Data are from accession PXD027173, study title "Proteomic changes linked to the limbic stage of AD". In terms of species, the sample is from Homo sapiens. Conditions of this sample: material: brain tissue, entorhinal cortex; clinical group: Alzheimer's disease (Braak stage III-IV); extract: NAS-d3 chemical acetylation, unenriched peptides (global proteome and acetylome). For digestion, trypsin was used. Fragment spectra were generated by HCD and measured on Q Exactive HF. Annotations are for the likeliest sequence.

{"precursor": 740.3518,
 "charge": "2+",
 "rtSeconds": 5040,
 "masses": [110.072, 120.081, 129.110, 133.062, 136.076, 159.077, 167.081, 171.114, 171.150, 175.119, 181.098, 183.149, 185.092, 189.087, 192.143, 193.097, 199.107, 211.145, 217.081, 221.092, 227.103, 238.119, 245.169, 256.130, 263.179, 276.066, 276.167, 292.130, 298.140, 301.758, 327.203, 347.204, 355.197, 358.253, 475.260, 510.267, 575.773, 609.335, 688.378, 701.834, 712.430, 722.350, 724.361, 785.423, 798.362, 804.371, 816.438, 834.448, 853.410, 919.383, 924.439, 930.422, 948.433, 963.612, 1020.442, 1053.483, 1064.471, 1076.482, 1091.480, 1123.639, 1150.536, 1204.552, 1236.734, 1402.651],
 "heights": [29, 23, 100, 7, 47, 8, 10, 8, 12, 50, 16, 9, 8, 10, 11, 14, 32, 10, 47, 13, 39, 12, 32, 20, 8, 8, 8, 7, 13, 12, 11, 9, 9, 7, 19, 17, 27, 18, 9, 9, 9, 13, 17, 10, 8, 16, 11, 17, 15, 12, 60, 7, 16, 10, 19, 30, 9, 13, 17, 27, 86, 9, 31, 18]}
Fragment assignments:
175.119 → y1 +R
276.167 → y2 +T
347.204 → y3 +A
510.267 → y4 +Y
609.335 → y5 +V
724.361 → y6 +D
853.410 → y7 +E
924.439 → y8 +A
1053.483 → y9 +E
1150.536 → y10 +P
575.773 → y10^2
217.081 → b2 +TD
189.087 → a2
298.140 → internal PEA
136.076 → Imm-Y
Sequence: TDIPEAEDVYATR
Estimated confidence: 99%
Calculated monoisotopic mass: 1478.6889 Da
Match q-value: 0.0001
From protein: Leucine-rich repeat LGI family member 4 (LGI4, Q8N135)
Organism: Homo sapiens
Order not shown by the fragments: T1-D2